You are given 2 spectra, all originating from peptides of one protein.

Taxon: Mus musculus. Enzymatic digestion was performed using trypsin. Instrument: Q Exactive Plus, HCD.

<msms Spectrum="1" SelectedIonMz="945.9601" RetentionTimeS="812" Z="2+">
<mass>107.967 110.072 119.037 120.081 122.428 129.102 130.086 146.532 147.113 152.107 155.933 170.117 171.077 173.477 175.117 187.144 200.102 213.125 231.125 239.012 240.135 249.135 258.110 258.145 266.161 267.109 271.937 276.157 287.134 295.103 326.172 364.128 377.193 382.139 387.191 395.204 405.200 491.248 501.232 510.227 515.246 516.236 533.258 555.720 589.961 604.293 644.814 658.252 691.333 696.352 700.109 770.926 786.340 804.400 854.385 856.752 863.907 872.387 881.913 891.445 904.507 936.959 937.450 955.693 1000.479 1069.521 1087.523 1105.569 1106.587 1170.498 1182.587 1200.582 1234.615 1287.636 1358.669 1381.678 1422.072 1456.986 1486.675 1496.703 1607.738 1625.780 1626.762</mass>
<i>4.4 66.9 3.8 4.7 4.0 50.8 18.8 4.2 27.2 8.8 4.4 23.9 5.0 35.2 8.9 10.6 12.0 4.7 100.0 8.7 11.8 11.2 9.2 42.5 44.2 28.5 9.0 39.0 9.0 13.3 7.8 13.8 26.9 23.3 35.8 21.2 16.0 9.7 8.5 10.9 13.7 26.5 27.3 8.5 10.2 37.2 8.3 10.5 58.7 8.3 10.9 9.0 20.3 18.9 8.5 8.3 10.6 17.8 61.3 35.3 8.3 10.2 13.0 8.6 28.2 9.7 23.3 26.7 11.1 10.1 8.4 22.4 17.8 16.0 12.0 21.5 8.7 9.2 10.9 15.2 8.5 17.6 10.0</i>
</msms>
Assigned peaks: 110.07 is immonium H; 120.08 is immonium F; 129.10 is y1-H2O; 130.09 is y1-NH3; 147.11 is y1; 200.10 is int(AQ); 249.14 is b2-NH3; 258.11 is int(QE); 258.15 is y2-H2O; 266.16 is b2; 267.11 is int(HE); 276.16 is y2; 287.13 is int(SAQ); 364.13 is int(HED-H2O); 377.19 is b3-H2O; 382.14 is int(HED); 387.19 is y3-H2O; 395.20 is b3; 405.20 is y3; 491.25 is int(FEK[+86.0368]); 510.23 is b4; 515.25 is y4-H2O; 516.24 is y4-NH3; 533.26 is y4; 604.29 is y5; 691.33 is y6; 786.34 is b6; 804.40 is y7; 863.91 is b14-H2O^2+; 881.91 is y14^2+; 891.45 is y8; 936.96 is precursor-H2O^2+; 937.45 is precursor-NH3^2+; 1000.48 is b7; 1087.52 is b8; 1105.57 is y9; 1182.59 is b9-H2O; 1200.58 is b9; 1234.62 is y10; 1287.64 is b10; 1358.67 is b11; 1381.68 is y11; 1496.70 is y12; 1607.74 is y13-H2O; 1625.78 is y13
Candidate peptides:
- KHEDFEK[+86.0368]SLSAQEEK [90%]

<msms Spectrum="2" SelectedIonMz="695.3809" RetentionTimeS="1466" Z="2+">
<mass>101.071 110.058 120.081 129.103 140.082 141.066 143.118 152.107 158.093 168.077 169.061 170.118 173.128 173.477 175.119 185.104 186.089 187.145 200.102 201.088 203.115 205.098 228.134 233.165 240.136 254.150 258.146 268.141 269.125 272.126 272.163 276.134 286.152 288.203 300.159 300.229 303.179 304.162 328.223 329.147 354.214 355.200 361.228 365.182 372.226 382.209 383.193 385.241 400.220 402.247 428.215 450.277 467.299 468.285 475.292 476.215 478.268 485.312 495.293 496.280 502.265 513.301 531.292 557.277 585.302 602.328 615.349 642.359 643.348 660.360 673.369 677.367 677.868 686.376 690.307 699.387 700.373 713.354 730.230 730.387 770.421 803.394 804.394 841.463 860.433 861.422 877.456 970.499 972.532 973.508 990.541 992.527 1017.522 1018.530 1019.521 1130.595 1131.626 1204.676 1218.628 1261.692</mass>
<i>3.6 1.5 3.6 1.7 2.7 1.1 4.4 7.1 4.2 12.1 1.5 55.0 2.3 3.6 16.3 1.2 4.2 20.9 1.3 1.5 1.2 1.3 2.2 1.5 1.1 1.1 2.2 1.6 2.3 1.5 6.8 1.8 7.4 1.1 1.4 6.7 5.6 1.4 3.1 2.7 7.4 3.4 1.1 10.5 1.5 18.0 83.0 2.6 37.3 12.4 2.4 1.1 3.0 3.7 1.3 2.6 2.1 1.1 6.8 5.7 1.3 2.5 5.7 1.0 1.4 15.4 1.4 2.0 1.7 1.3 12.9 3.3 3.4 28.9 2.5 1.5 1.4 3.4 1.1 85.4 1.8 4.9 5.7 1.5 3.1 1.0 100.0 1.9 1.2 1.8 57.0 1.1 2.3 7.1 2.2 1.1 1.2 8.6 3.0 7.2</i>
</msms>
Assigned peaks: 101.07 is a1; 120.08 is immonium F; 158.09 is a2; 168.08 is b2-H2O; 169.06 is b2-NH3; 175.12 is y1; 186.09 is b2; 200.10 is int(GAA); 201.09 is int(AE); 205.10 is int(FG); 228.13 is int(VQ); 272.13 is int(AAE); 272.16 is int(GK[+86.0368]); 276.13 is int(FGA); 286.15 is y2-NH3; 300.16 is int(AEV); 300.23 is int(K[+86.0368]L-CO); 303.18 is y2; 328.22 is int(K[+86.0368]L); 329.15 is int(GAAE); 372.23 is a3; 382.21 is b3-H2O; 383.19 is b3-NH3; 400.22 is b3; 402.25 is y3; 428.22 is int(AEVQ); 475.29 is int(K[+86.0368]LF); 485.31 is a4; 495.29 is b4-H2O; 496.28 is b4-NH3; 513.30 is b4; 531.29 is y4; 585.30 is y5-NH3; 602.33 is y5; 642.36 is b5-H2O; 643.35 is b5-NH3; 673.37 is y6; 686.38 is precursor-H2O^2+; 699.39 is b6-H2O; 700.37 is b6-NH3; 713.35 is y7-NH3; 730.39 is y7; 770.42 is b7-H2O; 841.46 is b8-H2O; 860.43 is y8-NH3; 877.46 is y8; 970.50 is b9-H2O; 972.53 is y9-H2O; 973.51 is y9-NH3; 990.54 is y9; 1204.68 is y10; 1261.69 is y11
Candidate peptides:
- QGK[+86.0368]LFGAAEVQR [90%]

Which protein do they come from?
Spectrin alpha chain, non-erythrocytic 1 (Sptan1, P16546).